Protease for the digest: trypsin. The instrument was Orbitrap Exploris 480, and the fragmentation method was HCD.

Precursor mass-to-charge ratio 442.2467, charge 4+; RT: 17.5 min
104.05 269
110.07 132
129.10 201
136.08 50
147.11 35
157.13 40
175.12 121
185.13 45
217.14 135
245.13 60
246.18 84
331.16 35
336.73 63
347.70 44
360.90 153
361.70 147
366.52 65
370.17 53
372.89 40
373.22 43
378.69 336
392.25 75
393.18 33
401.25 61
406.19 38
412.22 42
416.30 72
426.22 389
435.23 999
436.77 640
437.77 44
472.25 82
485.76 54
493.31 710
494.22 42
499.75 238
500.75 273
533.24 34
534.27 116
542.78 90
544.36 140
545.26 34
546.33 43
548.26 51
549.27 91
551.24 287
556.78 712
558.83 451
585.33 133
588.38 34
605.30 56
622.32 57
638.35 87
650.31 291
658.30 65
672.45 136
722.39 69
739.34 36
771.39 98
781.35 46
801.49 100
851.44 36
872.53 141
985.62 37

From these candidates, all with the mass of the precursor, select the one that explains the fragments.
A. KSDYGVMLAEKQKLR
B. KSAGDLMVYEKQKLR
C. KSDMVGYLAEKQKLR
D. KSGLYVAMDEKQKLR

Which one? A, KSDYGVMLAEKQKLR.

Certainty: 0.99
Annotated peaks: y1 = 175.12 | y3 = 416.30 | y4 = 544.36 | y5 = 672.45 | y5++ = 336.73 | y6 = 801.49 | y6++ = 401.25 | y7 = 872.53 | y7++ = 436.77 | y8 = 985.62 | y8++ = 493.31 | y9++ = 558.83 | y9+++ = 372.89 | b3 = 331.16 | b4 = 494.22 | b5 = 551.24 | b6 = 650.31 | b7 = 781.35 | y6-H2O++ = 392.25 | b5-H2O = 533.24 | a6 = 622.32 | LA-CO internal = 157.13 | LA internal = 185.13 | ML-CO internal = 217.14 | ML internal = 245.13 | imm(M) = 104.05 | imm(Y) = 136.08 | y9+++ 13C = 373.22